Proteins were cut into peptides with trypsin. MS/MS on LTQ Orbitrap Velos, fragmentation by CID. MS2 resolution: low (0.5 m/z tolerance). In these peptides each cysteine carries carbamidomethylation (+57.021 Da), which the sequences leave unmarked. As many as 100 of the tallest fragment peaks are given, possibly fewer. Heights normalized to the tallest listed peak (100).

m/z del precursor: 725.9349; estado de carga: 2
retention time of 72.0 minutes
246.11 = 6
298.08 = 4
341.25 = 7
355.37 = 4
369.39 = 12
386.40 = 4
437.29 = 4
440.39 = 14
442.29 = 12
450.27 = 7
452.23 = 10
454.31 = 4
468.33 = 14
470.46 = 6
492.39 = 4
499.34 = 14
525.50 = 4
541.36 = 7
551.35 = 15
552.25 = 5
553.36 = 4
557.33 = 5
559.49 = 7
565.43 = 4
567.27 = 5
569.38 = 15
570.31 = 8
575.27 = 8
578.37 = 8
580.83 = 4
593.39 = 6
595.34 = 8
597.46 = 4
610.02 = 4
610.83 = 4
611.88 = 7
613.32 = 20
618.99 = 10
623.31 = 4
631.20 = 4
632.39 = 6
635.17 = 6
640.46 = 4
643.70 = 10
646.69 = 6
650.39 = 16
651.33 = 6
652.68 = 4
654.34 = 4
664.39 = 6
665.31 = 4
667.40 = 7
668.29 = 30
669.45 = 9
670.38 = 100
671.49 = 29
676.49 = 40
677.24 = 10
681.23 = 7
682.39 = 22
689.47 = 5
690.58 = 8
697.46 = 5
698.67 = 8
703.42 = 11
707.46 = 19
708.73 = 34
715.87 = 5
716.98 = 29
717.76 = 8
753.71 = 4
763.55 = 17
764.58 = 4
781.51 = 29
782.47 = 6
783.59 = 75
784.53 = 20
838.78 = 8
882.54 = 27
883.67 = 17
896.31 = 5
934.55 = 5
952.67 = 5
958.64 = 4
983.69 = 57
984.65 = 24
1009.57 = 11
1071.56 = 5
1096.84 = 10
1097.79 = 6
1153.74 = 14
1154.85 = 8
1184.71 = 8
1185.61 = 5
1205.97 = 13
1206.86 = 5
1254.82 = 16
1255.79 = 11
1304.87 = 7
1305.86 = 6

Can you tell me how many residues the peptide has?
Residue count: 15.

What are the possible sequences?
VPTGLTVLGNGPVVK
Posterior probability: 99%

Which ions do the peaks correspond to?
m/z 246.11: y2
m/z 442.29: y4
m/z 499.34: y5
m/z 613.32: y6
m/z 670.38: y7
m/z 783.59: y8
m/z 882.54: y9
m/z 983.69: y10
m/z 492.39: y10 2+
m/z 1096.84: y11
m/z 1153.74: y12
m/z 1254.82: y13
m/z 676.49: y14 2+
m/z 355.37: b4
m/z 468.33: b5
m/z 569.38: b6
m/z 668.29: b7
m/z 781.51: b8
m/z 952.67: b10
m/z 1009.57: b11
m/z 1304.87: b14
m/z 595.34: y6-H2O
m/z 450.27: b5-H2O
m/z 551.35: b6-H2O
m/z 650.39: b7-H2O
m/z 763.55: b8-H2O
m/z 934.55: b10-H2O
m/z 440.39: a5
m/z 541.36: a6
m/z 640.46: a7
m/z 716.98: parent-H2O 2+
m/z 552.25: b6-H2O iso1
m/z 651.33: b7-H2O iso1
m/z 669.45: b7 iso1
m/z 671.49: y7 iso1
m/z 764.58: b8-H2O iso1
m/z 782.47: b8 iso1
m/z 784.53: y8 iso1
m/z 883.67: y9 iso1
m/z 984.65: y10 iso1
m/z 1097.79: y11 iso1
m/z 1154.85: y12 iso1
m/z 1255.79: y13 iso1
m/z 1305.86: b14 iso1

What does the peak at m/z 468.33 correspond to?
The ion observed at m/z 468.33 is b5. It represents the first 5 residues (VPTGL), charge 1+.

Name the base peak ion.
Ion: y7. m/z: 670.38. Corresponds to the last 7 residues (GNGPVVK), charge 1+.

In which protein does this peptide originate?
Aminopeptidase (MXAN_6822, Q1CXD4), residues 154 to 168.